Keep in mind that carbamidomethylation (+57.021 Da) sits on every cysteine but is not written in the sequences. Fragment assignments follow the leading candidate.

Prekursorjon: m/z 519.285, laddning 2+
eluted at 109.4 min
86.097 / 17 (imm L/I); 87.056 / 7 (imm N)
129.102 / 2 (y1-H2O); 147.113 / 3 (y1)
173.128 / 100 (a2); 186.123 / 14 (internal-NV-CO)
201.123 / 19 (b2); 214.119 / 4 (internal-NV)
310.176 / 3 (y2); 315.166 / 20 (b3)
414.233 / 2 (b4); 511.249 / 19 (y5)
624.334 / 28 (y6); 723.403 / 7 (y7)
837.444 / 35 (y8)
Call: SINVLGGSYK
Est. probability: 99%
Modifications: none | Formula: C46H76N12O15 | Species: Pseudomonas putida | Neutral mass: 1036.555 Da

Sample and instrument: Source organism: Pseudomonas putida KT2440. Sample details: strain: PaW85 (KT2440 isogenic); material: whole cells; genotype: rluA deletion; medium: M9 glucose + casamino acids; time: mid-log phase. The digesting enzyme was trypsin. Acquisition was done on LTQ Orbitrap XL.